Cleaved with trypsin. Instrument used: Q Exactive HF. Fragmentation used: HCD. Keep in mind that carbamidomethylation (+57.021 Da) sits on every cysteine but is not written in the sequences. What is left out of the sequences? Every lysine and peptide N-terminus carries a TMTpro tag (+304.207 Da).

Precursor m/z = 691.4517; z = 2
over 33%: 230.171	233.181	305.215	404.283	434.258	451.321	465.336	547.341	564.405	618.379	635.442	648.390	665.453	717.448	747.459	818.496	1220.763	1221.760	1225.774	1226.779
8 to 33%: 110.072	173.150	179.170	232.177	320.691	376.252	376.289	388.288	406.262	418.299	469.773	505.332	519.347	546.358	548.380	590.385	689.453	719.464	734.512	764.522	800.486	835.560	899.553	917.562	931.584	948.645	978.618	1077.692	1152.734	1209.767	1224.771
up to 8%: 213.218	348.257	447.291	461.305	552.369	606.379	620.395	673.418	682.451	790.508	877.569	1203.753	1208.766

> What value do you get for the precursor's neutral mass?
Using (m/z − 1.00728) × 2, the mass is 1380.889 Da.

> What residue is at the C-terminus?
Lysine, symbol K.

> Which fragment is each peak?
451.32	y1+ +K
564.41	y2+ +L
635.44	y3+ +A
734.51	y4+ +V
877.57	y5+ +E[+14.0157]
978.62	y6+ +T
404.28	b1+ +V
505.33	b2+ +T
648.39	b3+ +E[+14.0157]
747.46	b4+ +V
818.50	b5+ +A
931.58	b6+ +L
800.49	b5-H2O+
376.29	a1+
620.40	a3+
719.46	a4+
682.45	p-H2O++
305.22	whole tag

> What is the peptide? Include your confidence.
VTE[+14.0157]VALK
Match confidence: 90%
Next best: none